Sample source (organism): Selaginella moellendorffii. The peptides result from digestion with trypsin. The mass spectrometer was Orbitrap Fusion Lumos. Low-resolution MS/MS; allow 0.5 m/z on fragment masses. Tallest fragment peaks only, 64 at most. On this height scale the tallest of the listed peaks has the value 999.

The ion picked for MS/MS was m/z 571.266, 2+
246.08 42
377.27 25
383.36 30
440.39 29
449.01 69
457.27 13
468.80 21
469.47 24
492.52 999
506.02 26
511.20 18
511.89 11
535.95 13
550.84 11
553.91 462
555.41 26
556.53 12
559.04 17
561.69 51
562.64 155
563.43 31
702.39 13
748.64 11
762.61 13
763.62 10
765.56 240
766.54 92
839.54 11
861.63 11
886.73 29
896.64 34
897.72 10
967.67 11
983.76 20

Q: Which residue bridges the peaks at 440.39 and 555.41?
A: The difference is 115.02, which corresponds to aspartate (D), residue mass 115.03.

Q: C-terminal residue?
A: R, arginine.

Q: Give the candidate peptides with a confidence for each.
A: MNMPLDHQR
Match probability: 99%

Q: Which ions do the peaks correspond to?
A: 765.56 [y6]; 562.64 [prec-H2O²⁺]; 766.54 [y6 13C]; 449.01 [y7²⁺]; 246.08 [b2]; 896.64 [y7]; 383.36 [y6²⁺]; 440.39 [y3]; 506.02 [y8²⁺]; 555.41 [y4]; 377.27 [b3]; 702.39 [b6]; 556.53 [y4 13C]; 897.72 [y7 13C]

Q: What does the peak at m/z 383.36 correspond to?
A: m/z 383.36 represents y6²⁺, namely the last 6 residues (PLDHQR), charge 2+.

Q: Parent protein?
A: CN hydrolase domain-containing protein (SELMODRAFT_92478, D8RFQ7), residues 268 to 276; the same sequence is also encoded elsewhere (other genes: 1).

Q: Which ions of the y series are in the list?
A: y3, y4, y6, y7 and y8.